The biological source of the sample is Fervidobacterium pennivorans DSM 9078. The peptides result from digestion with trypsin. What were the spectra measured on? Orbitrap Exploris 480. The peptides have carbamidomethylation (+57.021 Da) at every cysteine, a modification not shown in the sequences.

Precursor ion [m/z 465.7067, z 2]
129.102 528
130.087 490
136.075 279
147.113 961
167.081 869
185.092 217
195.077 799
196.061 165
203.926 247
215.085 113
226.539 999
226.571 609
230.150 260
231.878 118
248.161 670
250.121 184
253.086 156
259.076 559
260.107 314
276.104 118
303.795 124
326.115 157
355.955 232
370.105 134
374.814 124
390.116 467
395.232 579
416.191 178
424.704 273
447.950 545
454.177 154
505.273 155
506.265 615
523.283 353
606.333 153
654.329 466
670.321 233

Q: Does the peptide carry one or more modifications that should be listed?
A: Yes, it carries oxidation on M2.

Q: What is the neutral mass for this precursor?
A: In daltons, 929.399, from (m/z − 1.00728) × 2.

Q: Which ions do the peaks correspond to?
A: y1-18 129.10, y1-17 130.09, y1 147.11, y2-18 230.15, y2 248.16, b2-18 259.08, MQ internal 260.11, b3-18 390.12, y3 395.23, y4-18 505.27, y4-17 506.27, y4 523.28, y5 654.33

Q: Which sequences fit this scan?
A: EM[Oxidation]MQFTK (prob. 0.95)

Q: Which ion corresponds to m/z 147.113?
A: Peak m/z 147.113 -> y1: the last residue (K), charge 1+.

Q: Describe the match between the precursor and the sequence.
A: With a calculated m/z of 465.7066, the error comes to +0.2 ppm.